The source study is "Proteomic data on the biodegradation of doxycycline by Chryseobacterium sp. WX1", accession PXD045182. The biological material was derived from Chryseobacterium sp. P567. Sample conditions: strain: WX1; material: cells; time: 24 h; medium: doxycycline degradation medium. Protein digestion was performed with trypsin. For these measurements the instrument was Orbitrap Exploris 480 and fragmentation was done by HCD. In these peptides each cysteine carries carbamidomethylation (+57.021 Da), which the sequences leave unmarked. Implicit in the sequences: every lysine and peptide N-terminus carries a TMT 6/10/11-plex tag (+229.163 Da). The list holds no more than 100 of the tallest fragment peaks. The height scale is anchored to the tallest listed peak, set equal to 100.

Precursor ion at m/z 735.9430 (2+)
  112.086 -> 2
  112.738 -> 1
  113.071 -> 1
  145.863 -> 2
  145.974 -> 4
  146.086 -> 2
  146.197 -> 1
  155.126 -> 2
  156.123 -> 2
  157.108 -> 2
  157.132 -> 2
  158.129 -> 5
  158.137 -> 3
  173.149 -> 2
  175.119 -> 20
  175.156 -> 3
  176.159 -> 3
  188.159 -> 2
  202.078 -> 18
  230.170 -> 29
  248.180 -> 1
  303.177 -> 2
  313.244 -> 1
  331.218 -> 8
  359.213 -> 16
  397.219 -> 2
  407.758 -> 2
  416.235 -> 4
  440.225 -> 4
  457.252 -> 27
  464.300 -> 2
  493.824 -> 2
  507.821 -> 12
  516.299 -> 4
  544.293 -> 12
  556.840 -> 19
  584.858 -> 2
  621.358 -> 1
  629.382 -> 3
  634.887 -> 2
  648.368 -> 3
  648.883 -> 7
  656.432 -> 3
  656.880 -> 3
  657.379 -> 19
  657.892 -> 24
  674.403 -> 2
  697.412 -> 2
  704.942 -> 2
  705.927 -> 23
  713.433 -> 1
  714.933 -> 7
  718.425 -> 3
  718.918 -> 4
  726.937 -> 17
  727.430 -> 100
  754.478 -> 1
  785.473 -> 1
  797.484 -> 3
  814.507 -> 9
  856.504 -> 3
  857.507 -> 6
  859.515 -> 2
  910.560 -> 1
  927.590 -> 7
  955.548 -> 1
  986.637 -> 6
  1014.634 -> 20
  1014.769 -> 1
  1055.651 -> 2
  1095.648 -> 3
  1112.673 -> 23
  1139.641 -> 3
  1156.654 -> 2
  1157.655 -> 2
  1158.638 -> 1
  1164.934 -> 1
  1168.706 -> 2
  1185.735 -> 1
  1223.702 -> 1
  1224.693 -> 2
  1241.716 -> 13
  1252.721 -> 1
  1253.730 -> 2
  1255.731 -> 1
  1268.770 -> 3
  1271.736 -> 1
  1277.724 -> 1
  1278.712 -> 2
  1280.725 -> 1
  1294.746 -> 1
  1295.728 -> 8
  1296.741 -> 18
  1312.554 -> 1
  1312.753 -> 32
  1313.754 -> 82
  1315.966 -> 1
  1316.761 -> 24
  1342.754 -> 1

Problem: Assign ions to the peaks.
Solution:
mz,ion
175.119,y1+
303.177,y2+
457.252,y4+
814.507,y5+
407.758,y5++
927.590,y6+
464.300,y6++
1055.651,y7+
1112.673,y8+
556.840,y8++
359.213,b1+
416.235,b2+
544.293,b3+
657.379,b4+
1014.634,b5+
507.821,b5++
1168.706,b7+
584.858,b7++
648.883,b8++
157.108,y1-H2O+
440.225,y4-NH3+
797.484,y5-NH3+
910.560,y6-NH3+
1095.648,y8-NH3+
331.218,a1+
516.299,a3+
629.382,a4+
986.637,a5+
726.937,precursor-H2O++
727.430,precursor-NH3++
656.432,GQIK internal
112.086,imm. R-NH3
230.170,cleaved tag

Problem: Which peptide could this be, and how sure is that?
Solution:
1. EGQIKPGQR	0.99

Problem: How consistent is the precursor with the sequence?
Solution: Calculated m/z 735.9433 implies an error of -0.4 ppm.